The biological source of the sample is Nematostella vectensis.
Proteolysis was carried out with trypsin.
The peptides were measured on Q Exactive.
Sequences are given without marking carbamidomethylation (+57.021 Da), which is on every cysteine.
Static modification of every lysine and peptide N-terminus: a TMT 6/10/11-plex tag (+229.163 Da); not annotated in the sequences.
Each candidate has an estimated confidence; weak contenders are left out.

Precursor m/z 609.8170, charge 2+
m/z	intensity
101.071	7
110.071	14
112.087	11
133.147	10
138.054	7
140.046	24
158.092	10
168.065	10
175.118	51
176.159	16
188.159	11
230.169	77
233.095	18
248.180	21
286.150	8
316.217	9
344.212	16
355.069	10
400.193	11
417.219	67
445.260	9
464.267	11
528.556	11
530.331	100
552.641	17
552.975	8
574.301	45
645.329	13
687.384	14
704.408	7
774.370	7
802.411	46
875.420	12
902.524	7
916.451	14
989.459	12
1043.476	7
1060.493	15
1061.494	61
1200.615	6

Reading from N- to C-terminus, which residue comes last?
That is arginine (R).

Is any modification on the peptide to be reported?
The answer is no.

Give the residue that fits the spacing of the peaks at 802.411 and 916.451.
The residue matching the gap of 114.040 is asparagine (N), residue mass 114.043.

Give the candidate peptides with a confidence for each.
NTEIDNQR (prob. 0.99)

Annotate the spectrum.
230.169 (tag ion), 417.219 (y3), 175.118 (y1), 802.411 (b5), 574.301 (b3), 344.212 (b1), 687.384 (b4), 916.451 (b6), 645.329 (y5), 875.420 (y7), 112.087 (Imm-R-NH3), 400.193 (y3-NH3), 158.092 (y1-NH3), 445.260 (b2), 316.217 (a1), 286.150 (y2-NH3), 774.370 (y6), 101.071 (Imm-Q)

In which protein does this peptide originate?
RILP-like protein 2 (NEMVEDRAFT_v1g226967, A7S9D5), residues 159 to 166; number of other genes with the same peptide: 1.

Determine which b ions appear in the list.
b1, b2, b3, b4, b5 and b6.

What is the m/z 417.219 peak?
m/z 417.219, ion y3, the last 3 residues (NQR), charge 1+.

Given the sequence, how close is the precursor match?
The calculated value is m/z 609.8174, and the resulting error is -0.7 ppm.